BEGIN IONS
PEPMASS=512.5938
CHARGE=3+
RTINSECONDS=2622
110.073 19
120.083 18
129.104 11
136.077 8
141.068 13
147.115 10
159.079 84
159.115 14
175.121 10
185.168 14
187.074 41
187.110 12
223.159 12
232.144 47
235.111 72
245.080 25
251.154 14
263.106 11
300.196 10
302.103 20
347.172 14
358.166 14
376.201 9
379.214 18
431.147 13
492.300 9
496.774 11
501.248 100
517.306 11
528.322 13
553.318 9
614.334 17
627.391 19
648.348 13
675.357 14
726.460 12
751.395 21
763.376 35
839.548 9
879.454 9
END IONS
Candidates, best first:
1) DADEIIQHIPGN(+0.98)GR [high]
Precursor error: +14.3 ppm; Intensity explained: 64%; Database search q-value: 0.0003; Neutral mass: 1534.760 Da
Explained peaks:
m/z 110.073: immonium H
m/z 159.079: a2
m/z 175.121: y1
m/z 187.074: b2
m/z 223.159: int(HI-CO)
m/z 232.144: y2
m/z 245.080: int(DE)
m/z 251.154: int(HI)
m/z 302.103: b3
m/z 347.172: y3
m/z 358.166: int(DEI)
m/z 376.201: y7++
m/z 379.214: int(IQH)
m/z 431.147: b4
m/z 492.300: int(IIQH)
m/z 496.774: y9++
m/z 501.248: y5
m/z 553.318: y10++
m/z 614.334: y6
m/z 675.357: y12++
m/z 751.395: y7
m/z 879.454: y8

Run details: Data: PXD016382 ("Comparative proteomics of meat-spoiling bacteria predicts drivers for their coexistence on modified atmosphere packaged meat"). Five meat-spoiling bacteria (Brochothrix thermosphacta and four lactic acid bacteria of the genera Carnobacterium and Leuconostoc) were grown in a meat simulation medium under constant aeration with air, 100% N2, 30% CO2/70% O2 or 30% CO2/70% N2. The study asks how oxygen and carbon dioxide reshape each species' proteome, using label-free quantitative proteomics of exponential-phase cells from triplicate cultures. Recorded for this sample: material: bacterial cells; medium: meat simulation medium; time: exponential growth phase. Digestion of the proteins employed trypsin. The spectra come from Q Exactive HF-X, and fragmentation was by HCD.